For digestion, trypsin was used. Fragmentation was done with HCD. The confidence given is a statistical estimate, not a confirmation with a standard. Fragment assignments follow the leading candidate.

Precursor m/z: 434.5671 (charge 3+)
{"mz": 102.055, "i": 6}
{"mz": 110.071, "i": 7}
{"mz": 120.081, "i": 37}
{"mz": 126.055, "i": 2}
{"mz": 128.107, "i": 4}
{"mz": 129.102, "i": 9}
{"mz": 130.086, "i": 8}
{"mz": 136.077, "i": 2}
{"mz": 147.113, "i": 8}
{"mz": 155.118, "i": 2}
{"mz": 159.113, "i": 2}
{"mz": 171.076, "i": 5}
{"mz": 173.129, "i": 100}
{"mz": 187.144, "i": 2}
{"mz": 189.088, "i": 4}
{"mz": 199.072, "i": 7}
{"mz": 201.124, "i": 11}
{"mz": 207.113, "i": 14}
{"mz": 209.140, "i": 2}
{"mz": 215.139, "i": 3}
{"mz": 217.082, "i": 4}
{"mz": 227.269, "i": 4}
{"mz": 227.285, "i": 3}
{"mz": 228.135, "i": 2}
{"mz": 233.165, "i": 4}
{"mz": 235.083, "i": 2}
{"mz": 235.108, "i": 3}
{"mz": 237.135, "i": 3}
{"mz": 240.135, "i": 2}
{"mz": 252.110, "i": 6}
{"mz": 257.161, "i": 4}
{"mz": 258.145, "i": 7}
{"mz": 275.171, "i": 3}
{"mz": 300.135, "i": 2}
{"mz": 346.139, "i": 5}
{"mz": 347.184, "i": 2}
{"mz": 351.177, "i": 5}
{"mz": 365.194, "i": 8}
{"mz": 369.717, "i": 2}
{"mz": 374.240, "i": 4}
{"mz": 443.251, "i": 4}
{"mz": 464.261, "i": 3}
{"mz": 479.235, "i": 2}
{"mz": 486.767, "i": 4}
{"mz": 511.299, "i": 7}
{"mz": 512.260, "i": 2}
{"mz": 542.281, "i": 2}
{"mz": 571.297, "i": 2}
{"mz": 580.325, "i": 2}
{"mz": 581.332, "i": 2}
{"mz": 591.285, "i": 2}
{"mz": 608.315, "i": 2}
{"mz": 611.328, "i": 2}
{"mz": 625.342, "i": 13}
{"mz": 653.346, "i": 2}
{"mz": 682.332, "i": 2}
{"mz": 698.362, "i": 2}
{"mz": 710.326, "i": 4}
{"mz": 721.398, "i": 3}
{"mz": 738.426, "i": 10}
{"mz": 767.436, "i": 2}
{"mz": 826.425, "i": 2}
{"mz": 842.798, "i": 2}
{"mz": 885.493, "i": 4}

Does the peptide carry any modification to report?
No, none.

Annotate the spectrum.
102.055 [imm E] | 110.071 [imm H] | 120.081 [imm F] | 129.102 [y1-H2O+] | 130.086 [y1-NH3+] | 147.113 [y1+] | 173.129 [a2+] | 189.088 [internal-ES-CO] | 199.072 [internal-ES-H2O] | 201.124 [b2+] | 207.113 [internal-SF-CO] | 209.140 [internal-HV-CO] | 217.082 [internal-ES] | 228.135 [internal-LN] | 235.108 [internal-SF] | 237.135 [internal-HV] | 252.110 [internal-NH] | 257.161 [y2-H2O+] | 258.145 [y2-NH3+] | 275.171 [y2+] | 351.177 [internal-NHV] | 365.194 [internal-LNH] | 369.717 [y6++] | 374.240 [y3+] | 443.251 [y7++] | 464.261 [internal-LNHV] | 479.235 [internal-NHVQ] | 486.767 [y8++] | 511.299 [y4+] | 512.260 [internal-FLNH] | 542.281 [y9-H2O++] | 608.315 [y5-NH3+] | 625.342 [y5+] | 721.398 [y6-NH3+] | 738.426 [y6+] | 885.493 [y7+]

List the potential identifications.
{"SLESFLNHVQK": "99%"}

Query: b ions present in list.
b2.